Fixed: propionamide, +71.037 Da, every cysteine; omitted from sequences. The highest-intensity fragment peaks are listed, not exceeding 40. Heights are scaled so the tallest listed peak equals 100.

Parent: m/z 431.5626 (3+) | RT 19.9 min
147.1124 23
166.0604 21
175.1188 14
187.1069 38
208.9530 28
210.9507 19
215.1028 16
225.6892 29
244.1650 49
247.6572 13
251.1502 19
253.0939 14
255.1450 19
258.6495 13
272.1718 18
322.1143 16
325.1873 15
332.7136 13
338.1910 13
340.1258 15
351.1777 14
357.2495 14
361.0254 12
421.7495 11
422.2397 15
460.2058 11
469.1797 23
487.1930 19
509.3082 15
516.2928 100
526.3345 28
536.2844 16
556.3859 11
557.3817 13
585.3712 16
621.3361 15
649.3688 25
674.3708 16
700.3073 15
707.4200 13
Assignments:
- 244.17: y2
- 147.11: y1
- 469.18: b4-H2O
- 166.06: b1
- 487.19: b4
- 322.11: b3-H2O
- 700.31: b6
- 340.13: b3
- 253.09: b2
- 357.25: y3
- 351.18: internal NVH
- 247.66: y4^2+
- 707.42: y6
- 460.21: b8-NH3^2+
Proposed sequence: (+27.99)-HSSFVNVHLPK (prob. 0.90)
Mass error: -1.0 ppm

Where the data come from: Digestion of the proteins employed trypsin. Recorded with HCD fragmentation (instrument: Orbitrap Exploris 240).